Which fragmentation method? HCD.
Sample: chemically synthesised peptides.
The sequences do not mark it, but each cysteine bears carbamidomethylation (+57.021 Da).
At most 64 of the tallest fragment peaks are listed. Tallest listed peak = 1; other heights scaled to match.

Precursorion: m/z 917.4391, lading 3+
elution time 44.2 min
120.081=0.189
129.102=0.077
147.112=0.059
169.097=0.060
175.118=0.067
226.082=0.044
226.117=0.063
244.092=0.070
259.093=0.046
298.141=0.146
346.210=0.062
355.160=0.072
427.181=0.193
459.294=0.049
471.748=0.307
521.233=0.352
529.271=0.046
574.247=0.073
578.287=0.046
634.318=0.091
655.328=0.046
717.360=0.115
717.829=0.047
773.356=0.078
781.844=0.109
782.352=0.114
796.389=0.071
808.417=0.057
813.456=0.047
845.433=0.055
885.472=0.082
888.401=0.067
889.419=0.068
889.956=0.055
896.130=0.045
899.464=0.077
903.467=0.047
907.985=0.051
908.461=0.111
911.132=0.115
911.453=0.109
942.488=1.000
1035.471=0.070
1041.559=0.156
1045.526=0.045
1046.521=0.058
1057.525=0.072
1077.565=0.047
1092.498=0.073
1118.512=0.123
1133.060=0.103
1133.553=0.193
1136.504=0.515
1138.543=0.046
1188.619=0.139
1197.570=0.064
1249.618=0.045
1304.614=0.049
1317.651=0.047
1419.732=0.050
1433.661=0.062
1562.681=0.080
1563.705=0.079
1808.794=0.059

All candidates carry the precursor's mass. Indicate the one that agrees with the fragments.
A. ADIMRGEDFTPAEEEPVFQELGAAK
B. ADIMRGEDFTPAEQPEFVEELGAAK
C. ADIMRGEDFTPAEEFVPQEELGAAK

Which one? C, ADIMRGEDFTPAEEFVPQEELGAAK.

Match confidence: 99%
Peak identities:
* 147.112 = y1
* 346.210 = y4
* 459.294 = y5
* 845.433 = y8
* 942.488 = y9
* 471.748 = y9 2+
* 1041.559 = y10
* 1188.619 = y11
* 1317.651 = y12
* 773.356 = b7
* 888.401 = b8
* 1035.471 = b9
* 1136.504 = b10
* 1304.614 = b12
* 1433.661 = b13
* 1562.681 = b14
* 781.844 = b14 2+
* 1808.794 = b16
* 129.102 = y1-H2O
* 1118.512 = b10-H2O
* 169.097 = internal-PA
* 226.117 = internal-PQ
* 259.093 = internal-EE
* 298.141 = internal-PAE
* 355.160 = internal-PQE
* 427.181 = internal-PAEE
* 574.247 = internal-PAEEF
* 120.081 = immonium F
* 782.352 = b14 2+ 13C